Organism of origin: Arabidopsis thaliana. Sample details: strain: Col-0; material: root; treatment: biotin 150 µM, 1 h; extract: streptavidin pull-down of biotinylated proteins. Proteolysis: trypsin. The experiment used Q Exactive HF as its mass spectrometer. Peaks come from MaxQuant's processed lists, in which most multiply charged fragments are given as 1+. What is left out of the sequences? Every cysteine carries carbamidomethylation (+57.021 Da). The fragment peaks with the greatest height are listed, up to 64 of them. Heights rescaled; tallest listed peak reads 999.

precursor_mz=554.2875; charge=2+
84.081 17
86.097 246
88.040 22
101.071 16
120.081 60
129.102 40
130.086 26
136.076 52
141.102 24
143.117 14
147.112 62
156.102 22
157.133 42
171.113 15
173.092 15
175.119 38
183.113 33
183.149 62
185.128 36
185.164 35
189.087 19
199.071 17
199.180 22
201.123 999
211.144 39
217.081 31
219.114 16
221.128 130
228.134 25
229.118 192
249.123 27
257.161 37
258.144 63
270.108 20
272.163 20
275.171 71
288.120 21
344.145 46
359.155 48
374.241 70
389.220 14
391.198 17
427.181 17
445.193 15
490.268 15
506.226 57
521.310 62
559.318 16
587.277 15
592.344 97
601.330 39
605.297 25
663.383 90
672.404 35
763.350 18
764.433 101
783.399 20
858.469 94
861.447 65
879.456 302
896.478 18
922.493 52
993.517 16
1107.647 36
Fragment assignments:
* 84.081 = imm. K-NH3
* 86.097 = imm. L/I
* 88.040 = a1+
* 101.071 = imm. Q
* 120.081 = imm. F
* 129.102 = y1-H2O+
* 130.086 = y1-NH3+
* 147.112 = y1+
* 173.092 = int TA
* 189.087 = int DT-CO
* 199.071 = int DT-H2O
* 201.123 = a2+
* 217.081 = int DT
* 219.114 = int AF
* 228.134 = int VQ
* 229.118 = b2+
* 257.161 = y2-H2O+
* 258.144 = y2-NH3+
* 270.108 = int DTA-H2O
* 275.171 = y2+
* 288.120 = int DTA
* 344.145 = b3+
* 359.155 = int DTAA
* 374.241 = y3+
* 389.220 = int AAFV
* 391.198 = int TAAF
* 427.181 = b4-H2O+
* 445.193 = b4+
* 521.310 = y4+
* 587.277 = b6+
* 592.344 = y5+
* 663.383 = y6+
* 764.433 = y7+
* 861.447 = y8-H2O+
* 879.456 = y8+
Best match: DIDTAAFVQK (confidence 99%)
Mods: none | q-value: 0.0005 | Observed mass: 1106.560 Da | Order taken from the database: D1-I2